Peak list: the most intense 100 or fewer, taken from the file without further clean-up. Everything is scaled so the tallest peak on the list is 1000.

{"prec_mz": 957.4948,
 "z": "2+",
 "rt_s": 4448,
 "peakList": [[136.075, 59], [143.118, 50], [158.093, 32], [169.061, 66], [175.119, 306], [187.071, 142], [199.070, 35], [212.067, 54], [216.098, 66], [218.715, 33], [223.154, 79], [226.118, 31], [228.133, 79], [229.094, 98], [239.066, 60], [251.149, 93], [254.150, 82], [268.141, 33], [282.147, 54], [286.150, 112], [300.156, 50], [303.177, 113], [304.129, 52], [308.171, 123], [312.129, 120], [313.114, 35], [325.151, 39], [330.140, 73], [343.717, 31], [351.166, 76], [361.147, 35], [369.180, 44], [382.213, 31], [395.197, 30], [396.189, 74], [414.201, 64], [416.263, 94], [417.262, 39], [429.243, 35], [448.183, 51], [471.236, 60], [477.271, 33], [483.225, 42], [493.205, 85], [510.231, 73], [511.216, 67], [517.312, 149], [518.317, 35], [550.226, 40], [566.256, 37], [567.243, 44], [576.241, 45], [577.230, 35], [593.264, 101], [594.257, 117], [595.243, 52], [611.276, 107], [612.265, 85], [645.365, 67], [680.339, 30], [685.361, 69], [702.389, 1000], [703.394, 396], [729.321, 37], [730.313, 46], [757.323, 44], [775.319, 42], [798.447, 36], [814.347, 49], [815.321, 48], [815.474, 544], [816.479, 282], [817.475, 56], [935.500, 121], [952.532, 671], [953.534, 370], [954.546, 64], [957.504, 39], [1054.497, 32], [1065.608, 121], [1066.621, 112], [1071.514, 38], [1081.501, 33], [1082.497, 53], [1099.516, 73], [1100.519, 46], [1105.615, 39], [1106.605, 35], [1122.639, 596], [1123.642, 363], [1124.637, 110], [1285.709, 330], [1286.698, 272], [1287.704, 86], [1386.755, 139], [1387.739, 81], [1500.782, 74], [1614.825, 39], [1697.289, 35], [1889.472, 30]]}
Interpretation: EGLNNTYGLHIGQTLQR
Confidence: 99%
Mods: none
Calculated mass: 1912.9755 Da
Explained intensity: 78%
Backbone bonds with an ion: 15 of 16
Source protein: UPF0597 protein PMI0145 (PMI0145, B4EU83)
Observed mass: 1912.975 Da
Order not fixed by the main ion series: E1-G2
Assigned peaks: 175.12: y(1)+, 303.18: y(2)+, 416.26: y(3)+, 517.31: y(4)+, 645.37: y(5)+, 702.39: y(6)+, 815.47: y(7)+, 952.53: y(8)+, 1065.61: y(9)+, 1122.64: y(10)+, 1285.71: y(11)+, 1386.76: y(12)+, 1500.78: y(13)+, 1614.83: y(14)+, 187.07: b(2)+, 300.16: b(3)+, 414.20: b(4)+, 1099.52: b(10)+, 158.09: y(1)-NH3+, 286.15: y(2)-NH3+, 685.36: y(6)-NH3+, 798.45: y(7)-NH3+, 935.50: y(8)-NH3+, 1105.62: y(10)-NH3+, 169.06: b(2)-H2O+, 282.15: b(3)-H2O+, 396.19: b(4)-H2O+, 510.23: b(5)-H2O+, 511.22: b(5)-NH3+, 611.28: b(6)-H2O+, 612.27: b(6)-NH3+, 775.32: b(7)-NH3+, 1081.50: b(10)-H2O+, 1082.50: b(10)-NH3+, 216.10: internal-NT, 223.15: internal-LH-CO, 228.13: internal-LN, 229.09: internal-NN, 251.15: internal-LH, 308.17: internal-GLH, 312.13: internal-NNT-H2O, 330.14: internal-NNT, 471.24: internal-YGLH, 493.21: internal-NNTY, 136.08: immonium Y, 417.26: y(3)+ isotope, 518.32: y(4)+ isotope, 703.39: y(6)+ isotope, 816.48: y(7)+ isotope, 817.48: y(7)+ 2nd isotope, 953.53: y(8)+ isotope, 954.55: y(8)+ 2nd isotope, 1100.52: b(10)+ isotope, 1123.64: y(10)+ isotope, 1124.64: y(10)+ 2nd isotope

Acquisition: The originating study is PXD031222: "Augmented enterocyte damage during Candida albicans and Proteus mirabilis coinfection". Species in the dataset: Candida albicans and Proteus mirabilis HI4320. The sample: strain: HI4320; medium: KBM cell culture medium; treatment: none (unconditioned medium); time: 5 h. Proteins were proteolysed with trypsin. Measurements were performed with Q Exactive HF as the instrument.